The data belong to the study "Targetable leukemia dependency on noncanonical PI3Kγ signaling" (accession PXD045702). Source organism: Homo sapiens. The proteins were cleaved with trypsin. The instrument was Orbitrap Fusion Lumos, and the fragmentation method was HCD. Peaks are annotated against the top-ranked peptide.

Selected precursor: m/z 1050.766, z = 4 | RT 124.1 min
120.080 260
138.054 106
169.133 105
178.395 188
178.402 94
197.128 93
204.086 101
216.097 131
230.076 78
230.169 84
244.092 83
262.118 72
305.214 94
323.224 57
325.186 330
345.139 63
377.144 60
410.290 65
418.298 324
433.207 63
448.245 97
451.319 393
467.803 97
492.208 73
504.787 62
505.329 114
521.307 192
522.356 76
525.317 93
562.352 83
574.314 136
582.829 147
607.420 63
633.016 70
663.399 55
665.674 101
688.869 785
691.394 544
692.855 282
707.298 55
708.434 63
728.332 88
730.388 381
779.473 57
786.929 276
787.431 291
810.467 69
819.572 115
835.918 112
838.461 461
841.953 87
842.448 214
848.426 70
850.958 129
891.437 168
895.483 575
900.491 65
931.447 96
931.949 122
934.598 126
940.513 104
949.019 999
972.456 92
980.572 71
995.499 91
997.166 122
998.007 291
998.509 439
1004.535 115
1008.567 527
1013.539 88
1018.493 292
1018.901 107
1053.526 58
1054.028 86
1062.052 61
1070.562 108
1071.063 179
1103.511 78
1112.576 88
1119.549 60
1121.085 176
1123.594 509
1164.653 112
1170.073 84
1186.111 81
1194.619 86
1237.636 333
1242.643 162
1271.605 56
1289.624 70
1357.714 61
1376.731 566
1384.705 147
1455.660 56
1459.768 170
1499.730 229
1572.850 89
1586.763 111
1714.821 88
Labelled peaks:
949.02	y14-H3PO4++
688.87	y9++
895.48	b6
1376.73	y9
691.39	b4
1008.57	b7
1123.59	b8
838.46	b5
998.51	y14++ M+1
451.32	y1
730.39	y10-H3PO4++
1237.64	b9
325.19	int. PVQ
418.30	b1
787.43	y11-H3PO4++ M+1
998.01	y14++
786.93	y11-H3PO4++
120.08	immonium F
1499.73	b11
1071.06	y16-H3PO4++ M+1
1121.09	y17-H3PO4++
1459.77	y10-H3PO4
891.44	y12-NH3++
1384.71	b10
582.83	y7++
574.31	y7-NH3++
216.10	int. SQ
850.96	y12-H3PO4++
934.60	y5
819.57	y4
505.33	b2
1164.65	y7
835.92	y11++
1586.76	b12
1070.56	y16-H3PO4++
169.13	int. PV-CO
665.67	y14+++
467.80	y5++
305.21	cleaved tag
525.32	y6++
197.13	int. PV
1572.85	y11-H3PO4
1013.54	y15-H3PO4++
1714.82	b13
1194.62	y18-H3PO4++
1054.03	y15-H2O++ M+1
1170.07	y17++
562.35	b3
244.09	int. NE
230.08	int. DN
492.21	int. FTNE
262.12	int. NF
980.57	a7
810.47	a5
410.29	y4++
900.49	y13-H3PO4++
345.14	int. TNE
433.21	int. FGLD
607.42	y2
377.14	int. DNF
1119.55	y16++
1053.53	y15-H2O++
663.40	a4
Proposed peptide: [TMTpro]-ISGEFGLDNFDSQFTNEPVQLT[Phospho]PDDDDIVRK[TMTpro]
Probability correct: 99%
Runners-up: none found
Modified residues: a TMTpro tag on the N-terminus, phosphorylation on T22 and a TMTpro tag on K31 | Elemental formula: C169[13C]14H282N41[15N]4O65P | Calculated mass: 4199.0233 Da | Explained intensity: 77% | Protein: Protein kinase C iota type (PRKCI, P41743) | Protein positions: 543-573 | Taxon: Homo sapiens | Cleavage: one end was not made by the enzyme | Order not shown by the fragments: N16-E17, P18-Q20, L21-T22, P23-D24, I28-V29